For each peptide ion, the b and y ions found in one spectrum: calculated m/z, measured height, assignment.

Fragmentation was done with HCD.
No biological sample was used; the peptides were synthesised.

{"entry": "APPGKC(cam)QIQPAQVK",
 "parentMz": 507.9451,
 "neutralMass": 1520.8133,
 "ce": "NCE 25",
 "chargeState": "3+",
 "ions": [[147.113,1.0,"y1"],[169.097,13.7,"b2"],[246.181,0.8,"y2"],[266.150,0.4,"b3"],[271.668,0.7,"y5++"],[335.698,0.1,"y6++"],[370.181,0.4,"b7++"],[374.240,0.4,"y3"],[426.723,0.5,"b8++"],[445.277,0.3,"y4"],[490.753,1.0,"b9++"],[536.284,0.2,"y9++"],[539.279,0.1,"b10++"],[542.330,9.7,"y5"],[600.332,1.2,"y10++"],[628.843,3.2,"y11++"],[638.827,0.5,"b12++"],[670.388,1.9,"y6"],[677.369,100.0,"y12++"],[688.361,0.1,"b13++"],[725.895,1.8,"y13++"],[739.356,0.4,"b7"],[783.472,0.7,"y7"],[852.440,0.3,"b8"],[911.531,0.4,"y8"],[980.498,0.4,"b9"],[1071.562,0.8,"y9"]]}

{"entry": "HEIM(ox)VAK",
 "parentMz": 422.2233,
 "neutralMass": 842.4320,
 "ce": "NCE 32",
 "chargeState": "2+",
 "ions": [[147.113,100.0,"y1"],[218.150,38.3,"y2"],[264.118,40.0,"b4++"],[267.109,62.4,"b2"],[380.193,32.2,"b3"],[527.228,52.2,"b4"],[577.338,10.6,"y5"],[626.297,36.0,"b5"],[706.380,10.9,"y6"]]}

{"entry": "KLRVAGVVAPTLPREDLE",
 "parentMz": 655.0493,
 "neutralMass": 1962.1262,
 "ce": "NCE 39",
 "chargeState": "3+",
 "ions": [[148.060,35.4,"y1"],[242.186,1.2,"b2"],[261.145,4.8,"y2"],[313.211,9.4,"b6++"],[362.745,36.8,"b7++"],[379.688,2.1,"y6++"],[398.287,47.4,"b3"],[412.279,12.7,"b8++"],[447.798,5.1,"b9++"],[497.356,2.0,"b4"],[535.280,9.1,"y9++"],[568.393,9.6,"b5"],[625.414,32.5,"b6"],[661.315,6.5,"y5"],[724.483,91.4,"b7"],[758.368,100.0,"y6"],[823.551,35.8,"b8"],[852.002,9.2,"b16++"],[871.452,34.6,"y7"],[894.588,33.9,"b9"],[972.500,47.7,"y8"],[1069.552,85.8,"y9"],[1140.589,15.2,"y10"]]}

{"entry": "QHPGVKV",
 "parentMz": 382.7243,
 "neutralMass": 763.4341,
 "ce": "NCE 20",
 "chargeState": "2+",
 "ions": [[118.086,7.5,"y1"],[246.181,10.8,"y2"],[266.125,18.5,"b2"],[324.185,17.8,"b6++"],[499.324,100.0,"y5"],[519.267,12.3,"b5"]]}

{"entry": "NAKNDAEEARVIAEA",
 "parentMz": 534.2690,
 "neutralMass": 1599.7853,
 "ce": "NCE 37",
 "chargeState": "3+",
 "ions": [[186.087,35.4,"b2"],[219.098,16.6,"y2"],[272.130,21.6,"b5++"],[314.182,9.9,"b3"],[502.287,17.5,"y5"],[543.252,41.1,"b5"],[550.260,100.0,"b10++"],[599.794,97.2,"b11++"],[614.289,26.3,"b6"],[656.336,47.8,"b12++"],[691.855,17.5,"b13++"],[729.425,36.6,"y7"],[858.468,25.3,"y8"],[1198.581,38.1,"b11"]]}